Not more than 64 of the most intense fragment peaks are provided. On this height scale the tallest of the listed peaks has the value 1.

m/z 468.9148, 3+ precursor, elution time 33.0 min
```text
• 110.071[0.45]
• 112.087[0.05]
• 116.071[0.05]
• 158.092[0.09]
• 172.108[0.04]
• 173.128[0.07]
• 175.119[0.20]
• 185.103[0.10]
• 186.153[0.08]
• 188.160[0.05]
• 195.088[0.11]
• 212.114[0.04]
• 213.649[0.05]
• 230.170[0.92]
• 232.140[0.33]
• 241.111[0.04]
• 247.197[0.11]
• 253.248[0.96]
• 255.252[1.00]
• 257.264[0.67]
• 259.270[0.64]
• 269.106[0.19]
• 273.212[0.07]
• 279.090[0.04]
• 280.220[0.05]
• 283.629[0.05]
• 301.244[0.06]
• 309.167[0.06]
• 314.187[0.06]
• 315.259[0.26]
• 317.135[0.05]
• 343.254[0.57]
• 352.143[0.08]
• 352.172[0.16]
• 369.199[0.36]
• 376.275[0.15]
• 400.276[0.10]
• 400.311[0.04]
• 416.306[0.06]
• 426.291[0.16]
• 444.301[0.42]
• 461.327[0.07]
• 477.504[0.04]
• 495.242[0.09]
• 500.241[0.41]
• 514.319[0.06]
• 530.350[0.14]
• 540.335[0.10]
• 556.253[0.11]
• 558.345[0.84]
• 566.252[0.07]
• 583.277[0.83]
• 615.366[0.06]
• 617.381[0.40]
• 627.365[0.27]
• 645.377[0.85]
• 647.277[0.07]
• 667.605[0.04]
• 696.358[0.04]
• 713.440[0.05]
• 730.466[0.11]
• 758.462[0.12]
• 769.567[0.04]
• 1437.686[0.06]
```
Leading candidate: [TMT6plex]-ITNSLM[Oxidation]MHGR
Chance of being right: 50%
Next best: [TMT6plex]-LTNSLM[Oxidation]MHGR, probability 50%
Precursor neutral mass: 1403.723 Da
Fragment ions for the first candidate:
```text
• 110.071[0.45] <imm H>
• 112.087[0.05] <imm R-NH3>
• 116.071[0.05] <?>
• 158.092[0.09] <y1-NH3>
• 172.108[0.04] <?>
• 173.128[0.07] <?>
• 175.119[0.20] <y1>
• 185.103[0.10] <y3++>
• 186.153[0.08] <?>
• 188.160[0.05] <?>
• 195.088[0.11] <internal HG>
• 212.114[0.04] <?>
• 213.649[0.05] <?>
• 230.170[0.92] <cleaved tag>
• 232.140[0.33] <y2>
• 241.111[0.04] <internal MH-CO>
• 247.197[0.11] <?>
• 253.248[0.96] <?>
• 255.252[1.00] <?>
• 257.264[0.67] <?>
• 259.270[0.64] <?>
• 269.106[0.19] <internal MH>
• 273.212[0.07] <?>
• 279.090[0.04] <?>
• 280.220[0.05] <?>
• 283.629[0.05] <?>
• 301.244[0.06] <?>
• 309.167[0.06] <?>
• 314.187[0.06] <?>
• 315.259[0.26] <a1>
• 317.135[0.05] <?>
• 343.254[0.57] <b1>
• 352.143[0.08] <?>
• 352.172[0.16] <y3-NH3>
• 369.199[0.36] <y3>
• 376.275[0.15] <?>
• 400.276[0.10] <?>
• 400.311[0.04] <?>
• 416.306[0.06] <a2>
• 426.291[0.16] <b2-H2O>
• 444.301[0.42] <b2>
• 461.327[0.07] <?>
• 477.504[0.04] <?>
• 495.242[0.09] <?>
• 500.241[0.41] <y4>
• 514.319[0.06] <?>
• 530.350[0.14] <a3>
• 540.335[0.10] <b3-H2O>
• 556.253[0.11] <?>
• 558.345[0.84] <b3>
• 566.252[0.07] <?>
• 583.277[0.83] <y5-CH4SO>
• 615.366[0.06] <?>
• 617.381[0.40] <a4>
• 627.365[0.27] <b4-H2O>
• 645.377[0.85] <b4>
• 647.277[0.07] <y5>
• 667.605[0.04] <?>
• 696.358[0.04] <y6-CH4SO>
• 713.440[0.05] <?>
• 730.466[0.11] <a5>
• 758.462[0.12] <b5>
• 769.567[0.04] <?>
• 1437.686[0.06] <?>
```

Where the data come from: Sampled organism(s): Lathyrus oleraceus subsp. oleraceus. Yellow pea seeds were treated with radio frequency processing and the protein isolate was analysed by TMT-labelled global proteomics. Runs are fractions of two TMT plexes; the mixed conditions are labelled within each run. Digest: trypsin. These spectra were measured on Q Exactive.